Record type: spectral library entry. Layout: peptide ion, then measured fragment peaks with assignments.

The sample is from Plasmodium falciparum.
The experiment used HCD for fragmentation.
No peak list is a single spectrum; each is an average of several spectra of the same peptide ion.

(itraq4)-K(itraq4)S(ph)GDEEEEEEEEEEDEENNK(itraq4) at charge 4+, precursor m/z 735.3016
102.055 | 0.995 (imm. E); 110.072 | 0.281; 129.103 | 0.206; 136.062 | 0.245; 136.076 | 0.231;
145.108 | 0.258 (tag ion); 152.057 | 0.210; 156.077 | 0.497; 227.067 | 0.172 (int(DE-18)); 228.182 | 0.185;
229.094 | 0.180 (int(NN)); 241.083 | 0.908 (int(EE-18)); 245.078 | 0.274 (int(DE)); 259.094 | 0.683 (int(EE)); 291.216 | 1.000 (y1);
352.115 | 0.253; 356.110 | 0.184; 370.126 | 0.310 (int(EEE-18)); 388.137 | 0.246 (int(EEE)); 405.259 | 0.540 (y2);
502.278 | 0.260 (y3-17); 507.724 | 0.233 (b6(2+)); 519.302 | 0.634 (y3); 523.257 | 0.275 (b7-98(2+)); 572.246 | 0.396 (b7(2+));
587.778 | 0.444 (b8-98(2+)); 631.317 | 0.172 (y4-17); 636.767 | 0.522 (b8(2+)); 648.346 | 0.443 (y4); 652.302 | 0.485 (b9-98(2+));
701.289 | 0.599 (b9(2+)); 702.024 | 0.203; 716.823 | 0.381 (b10-98(2+)); 765.810 | 0.478 (b10(2+)); 777.390 | 0.286 (y5);
781.342 | 0.353 (b11-98(2+)); 830.331 | 0.270 (b11(2+)); 845.865 | 0.184 (b12-98(2+)); 892.419 | 0.308 (y6); 1021.460 | 0.178 (y7)
Chance of being right: 99%

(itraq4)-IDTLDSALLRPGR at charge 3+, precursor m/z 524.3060
110.071 | 0.302; 129.102 | 0.357; 136.076 | 0.198; 145.109 | 0.270 (tag ion); 159.092 | 0.049;
175.119 | 0.231 (y1); 230.198 | 0.068 (a1); 251.150 | 0.066; 258.193 | 0.081 (b1); 291.215 | 0.597;
312.167 | 0.069 (y3-17); 329.194 | 0.342 (y3); 348.238 | 0.211; 373.221 | 0.134 (b2); 402.247 | 0.053;
404.299 | 0.241; 435.270 | 1.000 (y8(2+)); 456.258 | 0.089 (b3-18); 468.269 | 0.121 (y4-17); 477.296 | 0.134;
492.782 | 0.082 (y9(2+)); 518.302 | 0.083 (parent-18(3+)); 538.347 | 0.049; 549.325 | 0.102 (y10(2+)); 581.352 | 0.252 (y5-17);
587.354 | 0.061 (b4); 599.849 | 0.478 (y11(2+)); 657.363 | 0.526 (y12(2+)); 694.437 | 0.121 (y6-17); 702.380 | 0.263 (b5);
705.401 | 0.055; 713.432 | 0.052; 713.905 | 0.529; 765.476 | 0.064 (y7-17); 771.400 | 0.079 (b6-18);
789.414 | 0.068 (b6); 842.437 | 0.075 (b7-18); 852.509 | 0.063 (y8-17); 860.448 | 0.054 (b7); 967.533 | 0.085 (y9-17)
Chance of being right: 99%

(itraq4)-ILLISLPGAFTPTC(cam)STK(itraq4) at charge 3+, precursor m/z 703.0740
127.087 | 0.168 (int(PG-28)); 129.103 | 0.092; 136.076 | 0.446; 145.108 | 0.309 (tag ion); 155.082 | 0.430 (int(PG));
159.092 | 0.103; 171.113 | 0.145 (int(TP-28)); 198.124 | 0.106; 199.108 | 0.118 (int(TP)); 207.113 | 0.087;
226.119 | 0.514 (int(PGA)); 228.183 | 0.088; 249.124 | 0.086 (int(FT)); 258.194 | 0.186 (b1); 291.216 | 0.917 (y1);
345.193 | 0.166; 372.282 | 0.085; 373.189 | 0.078 (int(PGAF)); 392.264 | 0.386 (y2); 402.248 | 0.088;
419.218 | 0.178 (y6(2+)); 420.260 | 0.115; 438.285 | 0.191; 456.369 | 0.192 (a3); 479.297 | 0.337 (y3);
484.364 | 1.000 (b3); 495.818 | 0.097; 531.292 | 0.102; 548.320 | 0.081; 551.261 | 0.262;
597.449 | 0.388 (b4); 639.329 | 0.316 (y4); 666.471 | 0.743 (b5-18); 684.482 | 0.262 (b5); 698.331 | 0.247;
740.377 | 0.229 (y5); 779.555 | 0.281 (b6-18); 811.415 | 0.141; 837.430 | 0.606 (y6); 938.478 | 0.091 (y7)
Chance of being right: 99%

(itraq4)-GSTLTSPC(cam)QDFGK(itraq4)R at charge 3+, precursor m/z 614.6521
110.072 | 0.758; 136.076 | 0.265; 145.108 | 0.364 (tag ion); 169.134 | 0.098; 174.135 | 0.106 (a1);
175.119 | 0.404 (y1); 187.144 | 0.090; 202.130 | 0.133 (b1); 228.099 | 0.139; 228.183 | 0.149;
230.096 | 0.125 (int(PC(cam)-28)); 239.115 | 0.186; 258.091 | 0.126 (int(PC(cam))); 289.164 | 0.103 (b2); 291.216 | 1.000;
326.207 | 0.604 (y4(2+)); 346.186 | 0.120; 362.217 | 0.095 (a3); 372.201 | 0.205 (b3-18); 390.212 | 0.344 (b3);
404.300 | 0.129; 454.280 | 0.131; 459.271 | 0.105; 475.303 | 0.139 (a4); 485.288 | 0.119 (b4-18);
501.177 | 0.093 (int(PC(cam)QD)); 503.297 | 0.404 (b4); 576.293 | 0.395 (y8(2+)); 586.333 | 0.243 (b5-18); 605.812 | 0.141;
619.809 | 0.142 (y9(2+)); 651.408 | 0.282 (y4); 655.355 | 0.118; 670.332 | 0.090 (y10(2+)); 673.367 | 0.145 (b6-18);
691.377 | 0.115 (b6); 766.436 | 0.114 (y5); 894.495 | 0.094 (y6); 1054.524 | 0.095 (y7); 1151.578 | 0.171 (y8)
Chance of being right: 99%